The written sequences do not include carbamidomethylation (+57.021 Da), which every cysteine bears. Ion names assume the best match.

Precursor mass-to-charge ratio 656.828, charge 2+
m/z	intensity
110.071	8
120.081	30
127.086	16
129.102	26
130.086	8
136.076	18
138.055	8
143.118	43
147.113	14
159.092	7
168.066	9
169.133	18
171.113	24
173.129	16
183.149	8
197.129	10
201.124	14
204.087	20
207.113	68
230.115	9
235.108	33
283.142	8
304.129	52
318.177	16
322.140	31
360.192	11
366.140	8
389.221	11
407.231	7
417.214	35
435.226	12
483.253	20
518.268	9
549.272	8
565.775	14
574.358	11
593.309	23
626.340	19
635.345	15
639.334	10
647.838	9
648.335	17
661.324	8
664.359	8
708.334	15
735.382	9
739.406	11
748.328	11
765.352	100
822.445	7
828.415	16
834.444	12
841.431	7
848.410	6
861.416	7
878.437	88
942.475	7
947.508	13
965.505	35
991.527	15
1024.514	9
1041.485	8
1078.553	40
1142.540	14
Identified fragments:
ion	m/z
immonium F	120.081
y1-H2O	129.102
y1-NH3	130.086
int. IG-CO	143.118
y1	147.113
int. IG	171.113
int. SI-CO	173.129
int. SI	201.124
a2	207.113
b2	235.108
b3-H2O	304.129
y3	318.177
b3	322.140
a4	407.231
b4-H2O	417.214
b4	435.226
y5	593.309
y6	708.334
y7-NH3	748.328
y7	765.352
y8-NH3	861.416
y8	878.437
y9	991.527
y10	1078.553
Top hit: SFSIIGDFQNGK
Confidence: 0.99
Molecular formula: C59H89N15O19
Calculated mass: 1311.6459 Da
Share of listed intensity explained: 61%
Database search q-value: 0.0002
Protein's organism: Homo sapiens
Residues the ladder does not order: S1-F2, F8-Q9, N10-G11

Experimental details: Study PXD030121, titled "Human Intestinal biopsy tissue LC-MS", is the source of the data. Sample: Homo sapiens. Sample details: material: colon biopsy tissue; clinical group: severe ulcerative colitis; treatment: none (no infliximab history). The digestion used trypsin. Fragmentation by HCD; spectra measured on Orbitrap Exploris 480.